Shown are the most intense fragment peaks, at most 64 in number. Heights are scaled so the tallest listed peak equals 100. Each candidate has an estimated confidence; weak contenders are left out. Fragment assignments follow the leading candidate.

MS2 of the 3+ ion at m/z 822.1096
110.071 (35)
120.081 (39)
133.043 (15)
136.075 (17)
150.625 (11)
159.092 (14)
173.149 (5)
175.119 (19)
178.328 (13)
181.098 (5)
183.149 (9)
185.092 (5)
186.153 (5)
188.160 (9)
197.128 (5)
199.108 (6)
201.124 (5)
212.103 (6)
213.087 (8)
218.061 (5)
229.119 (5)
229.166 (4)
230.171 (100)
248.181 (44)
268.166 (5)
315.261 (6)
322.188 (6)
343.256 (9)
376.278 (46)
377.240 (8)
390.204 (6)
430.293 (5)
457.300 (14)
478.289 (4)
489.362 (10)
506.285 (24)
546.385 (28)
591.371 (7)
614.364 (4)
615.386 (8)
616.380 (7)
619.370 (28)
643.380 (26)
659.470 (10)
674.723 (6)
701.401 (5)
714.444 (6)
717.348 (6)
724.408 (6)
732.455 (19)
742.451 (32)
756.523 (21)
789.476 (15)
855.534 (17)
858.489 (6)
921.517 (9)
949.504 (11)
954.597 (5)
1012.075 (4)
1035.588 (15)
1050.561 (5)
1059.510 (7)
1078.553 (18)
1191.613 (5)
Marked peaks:
133.043  C(cam) immonium
136.075  Y immonium
159.092  W immonium
175.119  y1
230.171  cleaved tag
315.261  a1
343.256  b1
457.300  b2
615.386  a3
643.380  b3
724.408  y6
742.451  b4
855.534  b5
921.517  y8-NH3
954.597  b6
1035.588  y9
Candidate: [TMT6plex]-LNWVIVEGEC[Carbamidomethyl]PTLSYVVTR 98%
Modifications: a TMT 6/10/11-plex tag on the N-terminus and carbamidomethylation on C10
Elemental formula: C109[13C]4H179N26[15N]O32S
Mass error: +1.4 ppm
Bond coverage: 9 of 18
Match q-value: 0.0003
Protein: Titin (TTN, Q8WZ42)
Organism: Homo sapiens
Neutral mass: 2463.307 Da
Residues whose order the peaks leave open: E7-C10, P11-L13, S14-T18
Apparently also in the isolation window: [TMT6plex]-FELLGC[Carbamidomethyl]ELNGC[Carbamidomethyl]ANPLGLK[TMT6plex] (3+), giving y1 376.278, y2 489.362, b2 506.285, y3 546.385, b3 619.370, y4 659.470, b4 732.455, y5 756.523, b5 789.476, b6 949.504, b7 1078.553

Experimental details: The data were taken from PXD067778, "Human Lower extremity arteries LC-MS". The sample was obtained from Homo sapiens. The sample: material: lower extremity artery. Cleaved with trypsin. Data were collected with HCD fragmentation on TripleTOF 5600.